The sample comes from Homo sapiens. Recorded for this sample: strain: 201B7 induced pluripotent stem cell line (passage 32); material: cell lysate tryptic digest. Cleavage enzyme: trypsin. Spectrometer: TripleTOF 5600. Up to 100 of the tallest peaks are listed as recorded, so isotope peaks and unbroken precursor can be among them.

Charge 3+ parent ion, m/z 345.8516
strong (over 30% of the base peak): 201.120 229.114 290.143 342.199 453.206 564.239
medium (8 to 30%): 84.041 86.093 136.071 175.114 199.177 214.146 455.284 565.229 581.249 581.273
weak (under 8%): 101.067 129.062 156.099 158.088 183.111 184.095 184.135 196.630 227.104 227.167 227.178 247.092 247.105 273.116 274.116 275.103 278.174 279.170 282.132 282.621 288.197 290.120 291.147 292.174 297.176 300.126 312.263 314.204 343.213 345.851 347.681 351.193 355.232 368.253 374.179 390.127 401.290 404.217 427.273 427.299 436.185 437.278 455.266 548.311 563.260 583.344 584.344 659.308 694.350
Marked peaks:
ion	m/z
imm. L/I	86.09
y1-NH3	158.09
a2	201.12
y3++	227.10
b2	229.11
y2-NH3	273.12
y4-H2O++	282.13
y4-NH3++	282.62
y2	290.14
y2 M+1	291.15
a3	314.20
b3	342.20
precursor+++	345.85
y5++	347.68
internal-LIQ	355.23
y6++	404.22
y3-NH3	436.19
b4-H2O	437.28
y3	453.21
b4	455.28
y4-H2O	563.26
y4-NH3	564.24
y4	581.27
b5	583.34
y5	694.35
Candidate: DILIQYDR
P(correct): 99%
Formula: C46H74N12O15
Cleavages seen: 5 of 7
Species: Homo sapiens
Observed mass: 1034.533 Da